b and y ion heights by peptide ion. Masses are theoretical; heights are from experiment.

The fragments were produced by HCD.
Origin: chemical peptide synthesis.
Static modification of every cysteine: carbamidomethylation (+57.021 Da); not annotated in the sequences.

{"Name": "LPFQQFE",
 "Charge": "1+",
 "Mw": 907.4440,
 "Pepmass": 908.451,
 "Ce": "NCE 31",
 "MZ": [148.060, 211.144, 295.129, 358.213, 423.187, 486.271, 551.246, 614.330, 698.314, 761.398, 795.367],
 "i": [229, 688, 524, 491, 131, 999, 197, 999, 82, 229, 655],
 "ann": ["y1", "b2", "y2", "b3", "y3", "b4", "y4", "b5", "y5", "b6", "y6"]}

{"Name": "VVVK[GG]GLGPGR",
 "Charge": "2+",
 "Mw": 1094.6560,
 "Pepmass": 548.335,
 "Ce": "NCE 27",
 "MZ": [175.119, 199.144, 232.140, 298.213, 329.193, 386.215, 399.733, 449.267, 498.801, 499.299, 540.350, 556.320, 597.372, 710.456, 767.477, 798.458, 897.526],
 "i": [30, 470, 10, 90, 180, 420, 170, 999, 180, 190, 200, 869, 30, 160, 70, 549, 759],
 "ann": ["y1", "b2", "y2", "b3", "y3", "y4", "y7 2+", "y8 2+", "y9 2+", "y5", "b4", "y6", "b5", "b6", "b7", "y7", "y8"]}

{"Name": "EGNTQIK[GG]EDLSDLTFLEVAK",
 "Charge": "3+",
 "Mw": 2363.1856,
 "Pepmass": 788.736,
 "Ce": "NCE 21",
 "MZ": [147.113, 218.150, 301.114, 317.218, 402.162, 446.261, 460.776, 518.290, 530.221, 559.345, 561.806, 565.260, 618.348, 621.802, 643.305, 665.318, 706.413, 722.831, 740.383, 779.373, 807.461, 829.897, 861.451, 903.431, 917.993, 920.545, 959.973, 982.023, 1014.485, 1032.547, 1035.572, 1089.568, 1122.604, 1129.512, 1235.688, 1350.715],
 "i": [90, 110, 40, 90, 70, 190, 60, 50, 130, 170, 80, 140, 60, 200, 290, 80, 500, 290, 70, 270, 999, 150, 400, 50, 360, 300, 60, 140, 70, 120, 410, 80, 719, 100, 110, 40],
 "ann": ["y1", "y2", "b3", "y3", "b4", "y4", "y8 2+", "y9 2+", "b5", "y5", "y10 2+", "b9 2+", "y11 2+", "b10 2+", "b6", "b11 2+", "y6", "b12 2+", "y13 2+", "b13 2+", "y7", "b14 2+", "y14 2+", "b15 2+", "y15 2+", "y8", "b16 2+", "y16 2+", "b8", "y17 2+", "y9", "y18 2+", "y10", "b9", "y11", "y12"]}

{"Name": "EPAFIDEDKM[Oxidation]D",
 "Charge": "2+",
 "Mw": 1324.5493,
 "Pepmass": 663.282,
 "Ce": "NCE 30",
 "MZ": [134.045, 227.103, 281.080, 298.140, 409.175, 445.208, 524.202, 558.292, 768.272, 881.356, 917.389, 1028.424, 1045.484, 1099.461],
 "i": [80, 999, 290, 829, 260, 400, 230, 110, 400, 290, 120, 250, 220, 430],
 "ann": ["y1", "b2", "y2", "b3", "y3", "b4", "y4", "b5", "y6", "y7", "b8", "y8", "b9", "y9"]}

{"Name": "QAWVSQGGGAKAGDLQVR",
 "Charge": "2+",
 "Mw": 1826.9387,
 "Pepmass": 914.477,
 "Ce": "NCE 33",
 "MZ": [175.119, 200.103, 274.187, 386.182, 402.246, 485.251, 515.330, 536.299, 564.810, 571.291, 572.283, 628.839, 630.357, 672.355, 687.378, 700.341, 721.889, 758.416, 814.384, 814.929, 850.447, 871.406, 886.510, 957.548, 1014.569, 1071.591, 1128.612, 1256.671, 1313.623, 1343.703, 1442.771, 1628.850],
 "i": [210, 360, 60, 709, 70, 110, 769, 40, 100, 30, 30, 50, 40, 390, 230, 30, 190, 380, 20, 240, 120, 20, 220, 100, 160, 330, 789, 250, 40, 999, 280, 80],
 "ann": ["y1", "b2", "y2", "b3", "y3", "b4", "y4", "y11 2+", "y12 2+", "b12 2+", "b5", "y13 2+", "y5", "y14 2+", "y6", "b6", "y15 2+", "y7", "b8", "y16 2+", "y17 2+", "b9", "y8", "y9", "y10", "y11", "y12", "y13", "b14", "y14", "y15", "y16"]}

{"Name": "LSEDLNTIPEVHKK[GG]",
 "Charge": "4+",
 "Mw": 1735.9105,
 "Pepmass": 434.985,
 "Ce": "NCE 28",
 "MZ": [201.123, 261.156, 284.496, 313.193, 377.714, 389.251, 426.240, 445.193, 482.782, 526.310, 533.306, 558.277, 590.328, 625.378, 672.320, 754.421, 773.368, 851.473],
 "i": [80, 50, 20, 20, 20, 80, 999, 130, 50, 90, 10, 40, 10, 120, 30, 70, 40, 160],
 "ann": ["b2", "y1", "y6 3+", "y4 2+", "y5 2+", "y2", "y6 2+", "b4", "y7 2+", "y3", "y8 2+", "b5", "y9 2+", "y4", "b6", "y5", "b7", "y6"]}

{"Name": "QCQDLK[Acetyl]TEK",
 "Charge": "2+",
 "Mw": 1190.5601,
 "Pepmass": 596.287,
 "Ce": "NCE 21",
 "MZ": [147.113, 276.155, 289.096, 377.203, 417.155, 452.243, 532.182, 532.258, 547.309, 645.266, 660.393, 775.420, 815.372, 903.478, 916.419, 1045.462, 1063.509],
 "i": [180, 200, 300, 879, 60, 250, 20, 190, 999, 90, 440, 719, 50, 659, 20, 20, 70],
 "ann": ["y1", "y2", "b2", "y3", "b3", "y7 2+", "b4", "y8 2+", "y4", "b5", "y5", "y6", "b6", "y7", "b7", "b8", "y8"]}

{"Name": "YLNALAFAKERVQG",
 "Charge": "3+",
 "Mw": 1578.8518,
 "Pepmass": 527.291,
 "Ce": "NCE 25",
 "MZ": [277.155, 391.198, 467.759, 503.277, 559.819, 588.310, 595.338, 652.359, 708.902, 716.405, 787.442, 934.510, 1005.548],
 "i": [220, 30, 20, 50, 80, 20, 120, 999, 200, 20, 20, 20, 20],
 "ann": ["b2", "b3", "y8 2+", "y9 2+", "y10 2+", "y5", "y11 2+", "y12 2+", "y13 2+", "y6", "y7", "y8", "y9"]}

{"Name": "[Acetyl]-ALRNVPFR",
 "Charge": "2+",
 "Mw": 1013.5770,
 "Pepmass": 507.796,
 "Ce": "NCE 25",
 "MZ": [175.119, 227.139, 298.679, 322.187, 383.240, 419.240, 497.283, 518.309, 596.352, 632.352, 840.473],
 "i": [999, 110, 70, 70, 220, 749, 180, 200, 909, 420, 739],
 "ann": ["y1", "b2", "b5 2+", "y2", "b3", "y3", "b4", "y4", "b5", "y5", "b7"]}

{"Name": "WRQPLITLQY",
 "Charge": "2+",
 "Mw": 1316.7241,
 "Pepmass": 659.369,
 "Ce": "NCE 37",
 "MZ": [182.081, 310.140, 341.195, 343.188, 397.737, 448.261, 471.246, 681.383, 794.467, 895.515, 1008.599, 1136.657],
 "i": [555, 244, 122, 411, 78, 189, 477, 988, 999, 977, 511, 155],
 "ann": ["y1", "y2", "b5 2+", "b2", "b6 2+", "b7 2+", "b3", "b5", "b6", "b7", "b8", "b9"]}

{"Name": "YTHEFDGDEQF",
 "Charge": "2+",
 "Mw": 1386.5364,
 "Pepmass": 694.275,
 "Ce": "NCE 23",
 "MZ": [166.086, 265.118, 294.145, 402.177, 423.187, 483.185, 531.220, 538.214, 547.707, 595.236, 611.736, 678.288, 710.263, 793.315, 850.337, 857.331, 965.364, 1094.406, 1222.465, 1224.480],
 "i": [420, 20, 330, 60, 40, 260, 140, 40, 719, 20, 959, 180, 40, 260, 140, 20, 749, 999, 500, 10],
 "ann": ["y1", "b2", "y2", "b3", "y3", "b8 2+", "b4", "y4", "b9 2+", "y5", "b10 2+", "b5", "y6", "b6", "b7", "y7", "b8", "b9", "b10", "y10"]}

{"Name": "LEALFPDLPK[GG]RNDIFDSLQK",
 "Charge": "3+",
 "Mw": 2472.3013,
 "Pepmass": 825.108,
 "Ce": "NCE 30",
 "MZ": [147.113, 243.134, 275.171, 314.171, 388.255, 427.255, 475.287, 574.324, 590.314, 737.383, 787.918, 844.460, 850.467, 901.973, 942.504, 950.500, 1024.034, 1080.576, 1116.095, 1180.616, 1574.828],
 "i": [20, 300, 50, 460, 20, 90, 120, 30, 30, 30, 120, 260, 30, 60, 50, 999, 380, 80, 160, 30, 10],
 "ann": ["y1", "b2", "y2", "b3", "y3", "b4", "y4", "b5", "y5", "y6", "y12 2+", "y13 2+", "y7", "y14 2+", "b15 2+", "y15 2+", "y16 2+", "y17 2+", "y18 2+", "y19 2+", "y12"]}

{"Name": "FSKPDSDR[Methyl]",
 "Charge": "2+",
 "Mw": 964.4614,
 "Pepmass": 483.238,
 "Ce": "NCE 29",
 "MZ": [189.135, 235.108, 302.140, 363.203, 366.188, 391.194, 409.704, 506.221, 603.273, 731.368, 818.400],
 "i": [70, 40, 40, 30, 260, 100, 80, 30, 999, 60, 30],
 "ann": ["y1", "b2", "y5 2+", "b3", "y6 2+", "y3", "y7 2+", "y4", "y5", "y6", "y7"]}

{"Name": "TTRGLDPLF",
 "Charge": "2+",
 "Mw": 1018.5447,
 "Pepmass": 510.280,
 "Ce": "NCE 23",
 "MZ": [166.086, 279.170, 322.672, 359.204, 371.198, 376.223, 427.740, 491.250, 529.309, 644.336, 741.389, 817.457, 854.473],
 "i": [719, 50, 20, 10, 719, 240, 769, 40, 70, 480, 500, 20, 999],
 "ann": ["y1", "y2", "b6 2+", "b3", "b7 2+", "y3", "b8 2+", "y4", "b5", "b6", "b7", "y7", "b8"]}